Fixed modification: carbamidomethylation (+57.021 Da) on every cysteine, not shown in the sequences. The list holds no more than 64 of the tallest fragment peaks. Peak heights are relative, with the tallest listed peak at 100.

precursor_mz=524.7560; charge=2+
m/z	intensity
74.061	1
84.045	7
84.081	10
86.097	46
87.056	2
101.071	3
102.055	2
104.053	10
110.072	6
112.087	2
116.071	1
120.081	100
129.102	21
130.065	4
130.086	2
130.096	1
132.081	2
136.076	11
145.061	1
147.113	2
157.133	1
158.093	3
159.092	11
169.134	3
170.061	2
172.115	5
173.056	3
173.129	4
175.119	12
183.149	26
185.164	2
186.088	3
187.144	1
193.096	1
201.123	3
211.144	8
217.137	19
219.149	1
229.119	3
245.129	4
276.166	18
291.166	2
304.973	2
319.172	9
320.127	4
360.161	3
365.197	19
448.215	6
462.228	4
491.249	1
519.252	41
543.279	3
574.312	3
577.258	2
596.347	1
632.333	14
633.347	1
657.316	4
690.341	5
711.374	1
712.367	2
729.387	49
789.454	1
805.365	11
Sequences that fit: {"DGFPIAEGSR": "near certain, 99%"}
Precursor mass error: -1.0 ppm
Share of listed intensity explained: 65%
Bond coverage: 7 of 9
Protein: Carbonic anhydrase (DPMN_170993, A0A9D4DYE4)
Protein positions: 17-26
Protein's organism: Dreissena polymorpha
Fragment ions:
84.045	Imm-E-H2O
86.097	Imm-L/I
102.055	Imm-E
112.087	Imm-R-NH3
120.081	Imm-F
145.061	a2
158.093	y1-NH3
173.056	b2
175.119	y1
183.149	internal-PI-CO
211.144	internal-PI
245.129	internal-FP
319.172	y3
320.127	b3
365.197	y7++
448.215	y4
519.252	y5
632.333	y6
711.374	y7-H2O
712.367	y7-NH3
729.387	y7

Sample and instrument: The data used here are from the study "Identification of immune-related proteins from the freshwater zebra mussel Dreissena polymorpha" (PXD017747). The sample was taken from Dreissena polymorpha. Enzyme: trypsin. What were the spectra measured on? Q Exactive HF.